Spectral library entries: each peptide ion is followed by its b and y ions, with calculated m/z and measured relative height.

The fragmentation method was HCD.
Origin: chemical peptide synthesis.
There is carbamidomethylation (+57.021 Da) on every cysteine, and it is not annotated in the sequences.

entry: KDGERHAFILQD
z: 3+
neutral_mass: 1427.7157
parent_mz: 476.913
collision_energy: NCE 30
peakList:
- [134.045, 22, "y1"]
- [244.129, 4, "b2"]
- [262.103, 8, "y2"]
- [375.187, 2, "y3"]
- [397.699, 7, "b7++"]
- [471.233, 71, "b8++"]
- [527.775, 100, "b9++"]
- [584.317, 43, "b10++"]
- [648.346, 6, "b11++"]
- [723.353, 1, "b6"]
- [794.390, 2, "b7"]
- [941.459, 5, "b8"]
- [1054.543, 3, "b9"]
- [1167.627, 1, "b10"]

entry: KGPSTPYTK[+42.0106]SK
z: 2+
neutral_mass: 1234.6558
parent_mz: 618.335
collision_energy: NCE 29
peakList:
- [147.113, 14, "y1"]
- [186.124, 11, "b2"]
- [234.145, 29, "y2"]
- [370.208, 2, "b4"]
- [383.211, 4, "y6++"]
- [404.250, 12, "y3"]
- [433.735, 2, "y7++"]
- [471.256, 14, "b5"]
- [505.298, 16, "y4"]
- [525.777, 44, "y9++"]
- [545.282, 5, "b10++"]
- [554.288, 14, "y10++"]
- [668.361, 2, "y5"]
- [731.372, 8, "b7"]
- [765.414, 100, "y6"]
- [832.420, 10, "b8"]
- [866.462, 20, "y7"]
- [953.494, 15, "y8"]
- [1002.525, 20, "b9"]
- [1050.547, 29, "y9"]
- [1089.557, 19, "b10"]
- [1107.568, 94, "y10"]

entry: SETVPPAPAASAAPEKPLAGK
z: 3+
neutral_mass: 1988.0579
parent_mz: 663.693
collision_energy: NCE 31
peakList:
- [204.134, 1, "y2"]
- [217.082, 15, "b2"]
- [275.171, 3, "y3"]
- [318.130, 18, "b3"]
- [417.198, 2, "b4"]
- [420.253, 5, "y8++"]
- [485.308, 9, "y5"]
- [613.403, 2, "y6"]
- [654.370, 6, "y14++"]
- [689.888, 2, "y15++"]
- [738.414, 7, "y16++"]
- [786.941, 100, "y17++"]
- [839.499, 8, "y8"]
- [910.536, 2, "y9"]
- [981.573, 1, "y10"]
- [1068.605, 2, "y11"]
- [1307.732, 3, "y14"]

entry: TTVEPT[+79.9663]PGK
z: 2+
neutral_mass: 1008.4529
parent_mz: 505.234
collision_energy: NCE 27
peakList:
- [147.113, 5, "y1"]
- [203.103, 63, "b2"]
- [204.134, 1, "y2"]
- [290.131, 2, "y5++"]
- [301.187, 32, "y3"]
- [302.171, 5, "b3"]
- [404.186, 9, "y7++"]
- [431.214, 12, "b4"]
- [454.710, 6, "y8++"]
- [482.201, 2, "y4"]
- [579.254, 78, "y5"]
- [708.296, 35, "y6"]
- [807.365, 100, "y7"]
- [908.412, 8, "y8"]

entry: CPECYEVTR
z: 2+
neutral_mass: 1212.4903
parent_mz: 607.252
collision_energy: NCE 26
peakList:
- [175.119, 12, "y1"]
- [258.091, 18, "b2"]
- [276.167, 29, "y2"]
- [375.235, 27, "y3"]
- [387.133, 45, "b3"]
- [414.189, 8, "y6++"]
- [504.278, 37, "y4"]
- [527.237, 100, "y8++"]
- [547.164, 11, "b4"]
- [667.341, 59, "y5"]
- [710.227, 3, "b5"]
- [827.372, 71, "y6"]
- [839.270, 4, "b6"]
- [956.414, 58, "y7"]
- [1039.386, 3, "b8"]
- [1053.467, 19, "y8"]

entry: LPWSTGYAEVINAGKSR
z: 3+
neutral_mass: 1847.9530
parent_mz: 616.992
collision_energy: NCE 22
peakList:
- [211.144, 18, "b2"]
- [316.677, 2, "y6++"]
- [373.219, 8, "y7++"]
- [397.223, 8, "b3"]
- [422.754, 8, "y8++"]
- [447.267, 8, "y4"]
- [484.255, 4, "b4"]
- [585.303, 2, "b5"]
- [632.347, 16, "y6"]
- [632.836, 14, "y12++"]
- [683.360, 20, "y13++"]
- [726.876, 43, "y14++"]
- [745.432, 8, "y7"]
- [819.915, 100, "y15++"]
- [868.442, 16, "y16++"]
- [1005.468, 10, "b9"]
- [1104.536, 8, "b10"]

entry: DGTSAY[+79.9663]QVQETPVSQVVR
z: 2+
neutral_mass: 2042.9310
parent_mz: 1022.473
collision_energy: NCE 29
peakList:
- [175.119, 11, "y1"]
- [274.103, 2, "b3"]
- [274.187, 7, "y2"]
- [373.256, 10, "y3"]
- [432.173, 5, "b5"]
- [501.314, 3, "y4"]
- [588.346, 26, "y5"]
- [675.202, 10, "b6"]
- [784.468, 100, "y7"]
- [803.261, 20, "b7"]
- [885.515, 59, "y8"]
- [902.329, 25, "b8"]
- [1014.558, 43, "y9"]
- [1030.388, 8, "b9"]
- [1142.616, 91, "y10"]
- [1159.430, 7, "b10"]
- [1241.685, 37, "y11"]
- [1260.478, 7, "b11"]
- [1369.743, 25, "y12"]
- [1612.773, 12, "y13"]
- [1683.810, 3, "y14"]